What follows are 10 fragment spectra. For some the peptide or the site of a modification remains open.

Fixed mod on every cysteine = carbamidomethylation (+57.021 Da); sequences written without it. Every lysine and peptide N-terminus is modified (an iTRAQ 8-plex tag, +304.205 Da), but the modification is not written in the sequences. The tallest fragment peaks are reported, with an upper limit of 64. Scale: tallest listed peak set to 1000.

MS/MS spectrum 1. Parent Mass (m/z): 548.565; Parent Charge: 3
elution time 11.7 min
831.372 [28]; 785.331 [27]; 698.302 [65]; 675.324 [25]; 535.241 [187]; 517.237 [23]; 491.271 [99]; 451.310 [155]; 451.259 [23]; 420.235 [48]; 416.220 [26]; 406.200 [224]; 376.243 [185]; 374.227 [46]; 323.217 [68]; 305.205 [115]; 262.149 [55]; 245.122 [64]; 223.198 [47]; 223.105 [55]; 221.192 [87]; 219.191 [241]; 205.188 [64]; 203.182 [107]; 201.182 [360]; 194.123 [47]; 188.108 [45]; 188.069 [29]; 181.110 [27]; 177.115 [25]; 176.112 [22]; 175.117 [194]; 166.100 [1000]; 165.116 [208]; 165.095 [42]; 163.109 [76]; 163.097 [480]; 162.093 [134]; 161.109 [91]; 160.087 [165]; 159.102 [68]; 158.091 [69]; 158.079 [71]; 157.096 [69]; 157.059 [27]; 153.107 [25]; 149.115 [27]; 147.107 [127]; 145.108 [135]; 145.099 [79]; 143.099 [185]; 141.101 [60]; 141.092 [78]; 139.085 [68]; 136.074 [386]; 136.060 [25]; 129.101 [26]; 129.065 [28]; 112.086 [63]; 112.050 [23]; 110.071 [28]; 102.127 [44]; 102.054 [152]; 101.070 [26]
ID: ADSNS[Phospho]SYEGSSR (about even, 60%) or ADS[Phospho]NSSYEGSSR (less likely, 30%) or ADSNSS[Phospho]YEGSSR (less likely, 10%)
What each peak is, taking the likeliest candidate:
136.074 Y immonium
406.200 y4+
175.117 y1+
535.241 y5+
376.243 b1+
102.054 E immonium
491.271 b2+
158.091 y1-NH3+
698.302 y6+
245.122 y2-NH3+
112.086 R-NH3 immonium
262.149 y2+
785.331 y7+
675.324 b4-NH3+
517.237 y5-H2O+

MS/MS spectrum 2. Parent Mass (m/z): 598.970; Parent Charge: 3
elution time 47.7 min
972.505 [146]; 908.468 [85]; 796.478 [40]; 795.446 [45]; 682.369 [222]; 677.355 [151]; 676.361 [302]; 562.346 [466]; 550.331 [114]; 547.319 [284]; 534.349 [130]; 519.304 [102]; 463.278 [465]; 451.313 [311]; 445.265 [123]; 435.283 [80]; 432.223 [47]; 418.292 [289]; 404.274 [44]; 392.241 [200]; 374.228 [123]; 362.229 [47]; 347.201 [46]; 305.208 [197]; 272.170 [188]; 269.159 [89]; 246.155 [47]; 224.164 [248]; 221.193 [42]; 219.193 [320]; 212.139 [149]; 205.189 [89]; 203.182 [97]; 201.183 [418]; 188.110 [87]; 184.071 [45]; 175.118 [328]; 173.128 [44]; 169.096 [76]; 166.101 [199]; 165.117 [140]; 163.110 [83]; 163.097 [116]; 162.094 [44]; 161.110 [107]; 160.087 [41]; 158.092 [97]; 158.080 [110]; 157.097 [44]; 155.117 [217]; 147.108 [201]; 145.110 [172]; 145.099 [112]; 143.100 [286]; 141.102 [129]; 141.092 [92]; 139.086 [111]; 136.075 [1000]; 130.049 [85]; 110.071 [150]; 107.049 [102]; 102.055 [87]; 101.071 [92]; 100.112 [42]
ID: SAVYGGS[Phospho]IESLTAR (almost certain, 98%)
What each peak is:
136.075 Y immonium
562.346 b3+
463.278 b2+
175.118 y1+
676.361 y6+
547.319 y5+
392.241 b1+
972.505 y10-H3PO4+
534.349 a3+
445.265 b2-H2O+
158.092 y1-NH3+
102.055 E immonium
908.468 b7-H3PO4+
435.283 a2+
246.155 y2+
347.201 y3+

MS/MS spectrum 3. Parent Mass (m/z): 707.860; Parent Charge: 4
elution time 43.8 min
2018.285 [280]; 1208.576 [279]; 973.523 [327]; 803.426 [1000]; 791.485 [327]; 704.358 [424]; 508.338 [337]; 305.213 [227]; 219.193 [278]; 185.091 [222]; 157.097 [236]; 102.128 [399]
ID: GGGGGGGVIGVSCGGQT[Phospho]PPTPSVGK (less likely, 25%) or GGGGGGGVIGVSCGGQTPPT[Phospho]PSVGK (less likely, 25%) or GGGGGGGVIGVS[Phospho]CGGQTPPTPSVGK (less likely, 10%)
What each peak is, taking the likeliest candidate:
803.426 b8+
704.358 b7+
508.338 y2+
791.485 y5+
973.523 b10+
157.097 internal GV
305.213 intact tag
185.091 internal PS

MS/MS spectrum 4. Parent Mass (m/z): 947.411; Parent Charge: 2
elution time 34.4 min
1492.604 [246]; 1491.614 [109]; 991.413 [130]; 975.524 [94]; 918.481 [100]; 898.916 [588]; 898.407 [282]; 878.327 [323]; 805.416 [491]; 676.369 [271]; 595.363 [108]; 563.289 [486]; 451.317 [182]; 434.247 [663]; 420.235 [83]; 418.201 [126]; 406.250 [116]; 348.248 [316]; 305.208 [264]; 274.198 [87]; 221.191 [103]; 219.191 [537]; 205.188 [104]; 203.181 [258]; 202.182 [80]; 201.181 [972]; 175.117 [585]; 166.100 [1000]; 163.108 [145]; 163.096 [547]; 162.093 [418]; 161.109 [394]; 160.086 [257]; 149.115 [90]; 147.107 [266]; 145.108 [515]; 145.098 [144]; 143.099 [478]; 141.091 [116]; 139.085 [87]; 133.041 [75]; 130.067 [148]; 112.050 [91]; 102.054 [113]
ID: EELEIGCNESSS[Phospho]R (about even, 50%) or EELEIGCNES[Phospho]SSR (less likely, 30%) or EELEIGCNESS[Phospho]SR (less likely, 20%)
What each peak is, taking the likeliest candidate:
434.247 b1+
898.916 p-H3PO4++ M+1
175.117 y1+
805.416 b4+
563.289 b2+
878.327 y8-H3PO4+
898.407 p-H3PO4++
676.369 b3+
305.208 intact tag
991.413 y9-H3PO4+
418.201 y4-H3PO4+
406.250 a1+
102.054 E immonium
918.481 b5+
975.524 b6+
133.041 C(cam) immonium

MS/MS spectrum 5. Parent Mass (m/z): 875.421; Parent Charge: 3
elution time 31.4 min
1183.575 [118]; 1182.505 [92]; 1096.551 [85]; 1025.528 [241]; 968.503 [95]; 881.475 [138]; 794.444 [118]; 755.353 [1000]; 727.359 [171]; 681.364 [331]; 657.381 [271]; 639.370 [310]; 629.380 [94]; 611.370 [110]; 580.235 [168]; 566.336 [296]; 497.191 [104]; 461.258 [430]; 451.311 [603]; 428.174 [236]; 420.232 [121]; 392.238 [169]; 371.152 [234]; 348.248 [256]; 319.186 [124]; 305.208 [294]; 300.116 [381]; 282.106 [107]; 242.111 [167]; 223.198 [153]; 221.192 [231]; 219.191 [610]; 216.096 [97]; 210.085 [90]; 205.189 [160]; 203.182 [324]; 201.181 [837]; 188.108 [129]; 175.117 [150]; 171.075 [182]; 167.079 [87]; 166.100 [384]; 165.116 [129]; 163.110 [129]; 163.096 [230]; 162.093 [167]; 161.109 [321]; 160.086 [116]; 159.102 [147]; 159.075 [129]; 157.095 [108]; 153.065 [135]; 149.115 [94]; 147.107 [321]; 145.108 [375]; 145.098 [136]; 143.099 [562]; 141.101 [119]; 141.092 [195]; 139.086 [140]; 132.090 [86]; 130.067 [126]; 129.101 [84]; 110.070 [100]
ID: SS[Phospho]PVPSDAGSTASAGSSIDDK (almost certain, 98%)
What each peak is:
755.353 b4+
451.311 y1+
461.258 b2-H3PO4+
300.116 internal PSD
681.364 y3+
566.336 y2+
305.208 intact tag
657.381 b4-H3PO4+
1025.528 y7+
428.174 internal PSDAG
371.152 internal PSDA
727.359 a4+
392.238 b1+
881.475 y5+
794.444 y4+
282.106 internal PSD-H2O
216.096 internal AGS
968.503 y6+
1182.505 b9+

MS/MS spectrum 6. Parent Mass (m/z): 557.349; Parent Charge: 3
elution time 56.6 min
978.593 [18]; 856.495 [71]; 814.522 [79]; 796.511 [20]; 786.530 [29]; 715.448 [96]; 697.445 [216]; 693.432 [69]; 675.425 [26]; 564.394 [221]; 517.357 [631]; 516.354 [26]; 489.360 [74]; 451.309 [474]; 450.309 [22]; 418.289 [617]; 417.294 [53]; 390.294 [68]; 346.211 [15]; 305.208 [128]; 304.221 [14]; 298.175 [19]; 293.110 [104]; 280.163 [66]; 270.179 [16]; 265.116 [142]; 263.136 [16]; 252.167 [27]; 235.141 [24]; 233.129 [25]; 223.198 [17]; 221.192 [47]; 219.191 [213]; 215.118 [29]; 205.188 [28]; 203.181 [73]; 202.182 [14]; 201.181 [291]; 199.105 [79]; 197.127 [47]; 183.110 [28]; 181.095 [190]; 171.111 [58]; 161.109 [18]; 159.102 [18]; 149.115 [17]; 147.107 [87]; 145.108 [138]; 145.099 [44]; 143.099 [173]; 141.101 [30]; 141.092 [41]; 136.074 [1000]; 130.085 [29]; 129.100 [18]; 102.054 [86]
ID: IVPTVYELK (almost certain, 99%)
What each peak is:
136.074 Y immonium
517.357 b2+
418.289 b1+
451.309 y1+
564.394 y2+
697.445 b4-H2O+
181.095 internal PT-H2O
265.116 internal YE-CO
305.208 intact tag
293.110 internal YE
715.448 b4+
102.054 E immonium
199.105 internal PT
814.522 b5+
489.360 a2+
856.495 y4+
693.432 y3+
390.294 a1+
171.111 internal PT-CO
197.127 internal VP
786.530 a5+
675.425 y3-H2O+
235.141 internal VY-CO
796.511 b5-H2O+
263.136 internal VY

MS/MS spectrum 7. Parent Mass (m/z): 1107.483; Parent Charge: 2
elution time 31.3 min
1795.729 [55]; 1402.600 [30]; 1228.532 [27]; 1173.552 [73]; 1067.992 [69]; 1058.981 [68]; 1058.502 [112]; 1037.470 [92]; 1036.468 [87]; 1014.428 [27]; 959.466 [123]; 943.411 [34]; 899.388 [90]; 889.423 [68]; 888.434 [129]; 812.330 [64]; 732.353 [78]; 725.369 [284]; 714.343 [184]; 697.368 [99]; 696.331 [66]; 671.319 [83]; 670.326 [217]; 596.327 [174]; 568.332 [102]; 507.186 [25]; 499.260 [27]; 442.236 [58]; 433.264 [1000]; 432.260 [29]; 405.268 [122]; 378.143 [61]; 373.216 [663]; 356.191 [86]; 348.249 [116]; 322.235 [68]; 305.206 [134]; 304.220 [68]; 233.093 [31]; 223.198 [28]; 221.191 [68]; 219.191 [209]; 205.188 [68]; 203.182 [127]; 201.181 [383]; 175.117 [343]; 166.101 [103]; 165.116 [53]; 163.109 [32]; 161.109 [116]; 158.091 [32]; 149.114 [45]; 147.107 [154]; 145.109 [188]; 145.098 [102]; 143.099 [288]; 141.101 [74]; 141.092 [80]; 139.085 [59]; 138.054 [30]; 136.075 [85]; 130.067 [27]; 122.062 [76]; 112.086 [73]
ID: QYEYAVDNDGNTS[Phospho]PTR (almost certain, 98%)
What each peak is:
433.264 b1+
373.216 y3+
175.117 y1+
725.369 b3+
714.343 y7-H3PO4+
596.327 b2+
888.434 b4+
959.466 b5+
405.268 a1+
1058.502 p-H3PO4++
568.332 a2+
697.368 a3+
356.191 y3-NH3+
136.075 Y immonium
112.086 R-NH3 immonium
1173.552 b7+
812.330 y7+
442.236 y4-H3PO4+
943.411 y9-H3PO4+
158.091 y1-NH3+
1228.532 y12-H3PO4+

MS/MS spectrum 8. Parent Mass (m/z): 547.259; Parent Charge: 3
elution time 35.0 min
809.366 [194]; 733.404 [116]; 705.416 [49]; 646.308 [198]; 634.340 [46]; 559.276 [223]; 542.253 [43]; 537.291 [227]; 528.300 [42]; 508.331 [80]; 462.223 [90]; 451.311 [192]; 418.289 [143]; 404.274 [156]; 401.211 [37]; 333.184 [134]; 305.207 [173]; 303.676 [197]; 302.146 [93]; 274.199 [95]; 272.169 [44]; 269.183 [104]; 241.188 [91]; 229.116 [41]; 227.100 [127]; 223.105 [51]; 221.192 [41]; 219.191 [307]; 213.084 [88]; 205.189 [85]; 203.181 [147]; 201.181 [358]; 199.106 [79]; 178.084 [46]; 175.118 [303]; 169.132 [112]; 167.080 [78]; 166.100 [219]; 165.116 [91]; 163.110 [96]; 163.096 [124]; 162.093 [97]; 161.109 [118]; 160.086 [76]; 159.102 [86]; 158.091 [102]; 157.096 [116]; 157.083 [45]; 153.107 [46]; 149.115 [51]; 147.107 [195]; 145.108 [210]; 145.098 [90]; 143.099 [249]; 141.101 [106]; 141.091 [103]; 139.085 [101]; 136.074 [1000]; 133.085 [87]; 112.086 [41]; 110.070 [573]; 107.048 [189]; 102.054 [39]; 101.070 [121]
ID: YS[Phospho]PVYSPETGR (almost certain, 99%)
What each peak is:
136.074 Y immonium
175.118 y1+
537.291 b2-H3PO4+
559.276 y5+
646.308 y6+
809.366 y7+
305.207 intact tag
333.184 y3+
733.404 b4-H3PO4+
158.091 y1-NH3+
462.223 y4+
223.105 y4-NH3++
634.340 b3-H3PO4+
542.253 y5-NH3+
112.086 R-NH3 immonium
102.054 E immonium

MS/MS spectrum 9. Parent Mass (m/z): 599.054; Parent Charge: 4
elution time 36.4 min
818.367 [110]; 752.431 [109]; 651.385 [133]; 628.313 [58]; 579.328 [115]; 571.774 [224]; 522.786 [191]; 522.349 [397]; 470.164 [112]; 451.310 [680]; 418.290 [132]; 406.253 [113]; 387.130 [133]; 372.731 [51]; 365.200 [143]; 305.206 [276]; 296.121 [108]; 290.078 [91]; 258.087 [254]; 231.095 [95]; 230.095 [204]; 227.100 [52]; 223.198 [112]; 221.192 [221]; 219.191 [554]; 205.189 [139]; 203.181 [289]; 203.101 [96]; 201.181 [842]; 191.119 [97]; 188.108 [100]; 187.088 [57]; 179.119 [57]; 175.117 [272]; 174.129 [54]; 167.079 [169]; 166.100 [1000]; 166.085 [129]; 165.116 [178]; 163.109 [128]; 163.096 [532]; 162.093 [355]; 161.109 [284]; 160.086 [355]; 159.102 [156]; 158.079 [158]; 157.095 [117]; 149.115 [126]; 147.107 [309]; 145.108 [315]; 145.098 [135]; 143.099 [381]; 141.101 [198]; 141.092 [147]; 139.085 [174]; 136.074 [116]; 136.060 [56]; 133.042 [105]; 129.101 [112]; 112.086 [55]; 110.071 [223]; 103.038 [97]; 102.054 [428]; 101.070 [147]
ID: RTS[Phospho]IGNELPCETEAK (more likely than not, 75%) or RT[Phospho]SIGNELPCETEAK (less likely, 15%)
What each peak is, taking the likeliest candidate:
451.310 y1+
102.054 E immonium
522.349 y2+
305.206 intact tag
571.774 b7++
522.786 b7-H3PO4++
651.385 y3+
579.328 b8-H3PO4++
752.431 y4+
133.042 C(cam) immonium
628.313 b8++
112.086 R-NH3 immonium
372.731 b4-H3PO4++

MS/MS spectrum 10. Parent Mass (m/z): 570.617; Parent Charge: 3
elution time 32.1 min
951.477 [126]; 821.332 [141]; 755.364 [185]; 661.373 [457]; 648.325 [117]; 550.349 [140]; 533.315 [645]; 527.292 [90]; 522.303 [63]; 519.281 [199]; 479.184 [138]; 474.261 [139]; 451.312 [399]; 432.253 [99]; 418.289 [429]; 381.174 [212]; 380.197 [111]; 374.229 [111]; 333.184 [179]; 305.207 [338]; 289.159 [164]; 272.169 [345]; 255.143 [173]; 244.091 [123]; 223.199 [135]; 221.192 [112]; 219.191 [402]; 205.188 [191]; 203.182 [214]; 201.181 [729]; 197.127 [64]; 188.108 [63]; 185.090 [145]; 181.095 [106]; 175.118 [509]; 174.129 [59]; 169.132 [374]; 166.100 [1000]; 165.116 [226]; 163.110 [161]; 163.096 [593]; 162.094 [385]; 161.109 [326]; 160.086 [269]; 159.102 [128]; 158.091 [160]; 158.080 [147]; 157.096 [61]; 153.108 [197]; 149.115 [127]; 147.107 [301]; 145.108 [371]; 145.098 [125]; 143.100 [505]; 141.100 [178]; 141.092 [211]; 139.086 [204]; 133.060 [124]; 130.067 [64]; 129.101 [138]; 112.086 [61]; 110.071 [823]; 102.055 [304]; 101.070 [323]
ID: LDQPVS[Phospho]DPTTPR (highly likely, 95%)
What each peak is:
533.315 b2+
175.118 y1+
661.373 b3+
418.289 b1+
272.169 y2+
305.207 intact tag
101.070 Q immonium
755.364 y7-H3PO4+
255.143 y2-NH3+
158.091 y1-NH3+
474.261 y4+
951.477 y9-H3PO4+
112.086 R-NH3 immonium

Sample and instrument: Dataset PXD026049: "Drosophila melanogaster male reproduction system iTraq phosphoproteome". Origin (species): Drosophila melanogaster. Sample conditions: material: male reproductive system (testis, accessory gland, ejaculatory duct, ejaculatory bulb); extract: TiO2 phosphopeptide enrichment; mixed conditions: Wolbachia wMel-infected and uninfected males, 3 replicates each. Proteins were cut into peptides with trypsin. Instrument: Q Exactive HF, HCD.